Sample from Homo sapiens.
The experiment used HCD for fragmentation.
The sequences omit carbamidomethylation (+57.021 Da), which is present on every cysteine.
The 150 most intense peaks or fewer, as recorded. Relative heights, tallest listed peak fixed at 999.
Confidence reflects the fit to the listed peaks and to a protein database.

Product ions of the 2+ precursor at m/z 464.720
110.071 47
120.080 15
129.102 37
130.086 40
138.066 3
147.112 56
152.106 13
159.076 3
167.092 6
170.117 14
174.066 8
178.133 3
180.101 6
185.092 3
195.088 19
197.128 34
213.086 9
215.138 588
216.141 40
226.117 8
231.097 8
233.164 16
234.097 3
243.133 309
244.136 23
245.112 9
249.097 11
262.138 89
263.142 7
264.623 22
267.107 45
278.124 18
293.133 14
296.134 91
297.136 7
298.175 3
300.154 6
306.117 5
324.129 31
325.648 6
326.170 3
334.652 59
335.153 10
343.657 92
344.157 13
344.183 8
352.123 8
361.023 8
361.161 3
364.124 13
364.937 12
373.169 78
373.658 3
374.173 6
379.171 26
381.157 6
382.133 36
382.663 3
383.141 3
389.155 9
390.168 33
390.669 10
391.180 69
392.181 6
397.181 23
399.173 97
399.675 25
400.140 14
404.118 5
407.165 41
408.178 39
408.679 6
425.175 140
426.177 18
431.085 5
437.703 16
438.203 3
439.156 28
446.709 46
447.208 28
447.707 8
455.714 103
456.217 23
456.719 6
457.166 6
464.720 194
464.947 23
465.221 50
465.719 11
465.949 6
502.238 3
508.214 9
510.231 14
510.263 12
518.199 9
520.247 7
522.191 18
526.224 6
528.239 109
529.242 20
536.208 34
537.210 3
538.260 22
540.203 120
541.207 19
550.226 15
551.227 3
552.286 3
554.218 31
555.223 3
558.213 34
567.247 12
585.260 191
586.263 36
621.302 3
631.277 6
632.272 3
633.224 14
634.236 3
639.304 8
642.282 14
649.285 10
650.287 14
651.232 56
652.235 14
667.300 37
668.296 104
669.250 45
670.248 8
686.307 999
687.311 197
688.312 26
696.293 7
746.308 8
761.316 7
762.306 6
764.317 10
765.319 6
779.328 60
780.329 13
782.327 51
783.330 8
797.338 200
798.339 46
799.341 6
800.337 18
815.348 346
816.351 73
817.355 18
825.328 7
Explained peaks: y6 at 686.307; a2 at 215.138; y7 at 815.348; b2 at 243.133; y7-H2O at 797.338; y6 M+1 at 687.311; prec^2 at 464.720; y5 at 585.260; internal ETGH at 425.175; y4 at 528.239; y6-H2O at 668.296; prec-H2O^2 at 455.714; y7-H2O^2 at 399.173; y6^2 at 343.657; internal TGH at 296.134; y2 at 262.138; y3-H2O at 373.169; y7 M+1 at 816.351; y3 at 391.180; y6-H2O^2 at 334.652; y1 at 147.112; b7 at 782.327; prec^2 M+1 at 465.221; imm. H at 110.071; y7-H2O M+1 at 798.339; internal HE at 267.107; y1-NH3 at 130.086; a2 M+1 at 216.141; y7^2 at 408.178; b6 at 667.300; y1-H2O at 129.102; y5 M+1 at 586.263; internal HED at 382.133; internal GHE at 324.129; internal GHED at 439.156; y6 M+2 at 688.312; y7-H2O^2 M+1 at 399.675; b2 M+1 at 244.136; prec-H2O^2 M+1 at 456.217; b5 at 538.260; y4^2 at 264.623; y4 M+1 at 529.242; internal GH at 195.088; y7 M+2 at 817.355; internal TGH-H2O at 278.124; internal ETGH M+1 at 426.177; y4-H2O at 510.231; y5^2 at 293.133; internal HED-H2O at 364.124; y6^2 M+1 at 344.157; y5-H2O at 567.247; a5 at 510.263; prec^2 M+2 at 465.719; internal HE-H2O at 249.097; b7-H2O at 764.317; b6-H2O at 649.285; y6-H2O^2 M+1 at 335.153; internal ET-H2O at 213.086; y2-NH3 at 245.112; a6 at 639.304; internal ET at 231.097; b3 at 344.183; b7 M+1 at 783.330; y2 M+1 at 263.142; b5-H2O at 520.247; internal TGH M+1 at 297.136; y3 M+1 at 392.181; y7-H2O M+2 at 799.341; internal GH-CO at 167.092; y7^2 M+1 at 408.679; y3-H2O M+1 at 374.173; prec-H2O^2 M+2 at 456.719; b7-H2O M+1 at 765.319; internal GHE-H2O at 306.117; b3-H2O at 326.170; internal HED M+1 at 383.141; internal TG at 159.076; b7-H2O^2 at 382.663
Candidates: {"LETGHEDK": 0.99}
PTMs: none; Molecular formula: C38H61N11O16; Matched intensity: 83%; Protein match: Starch-binding domain-containing protein 1 (STBD1, O95210); Location: 342-349; Measured neutral mass: 927.425 Da; Residues whose order the peaks leave open: none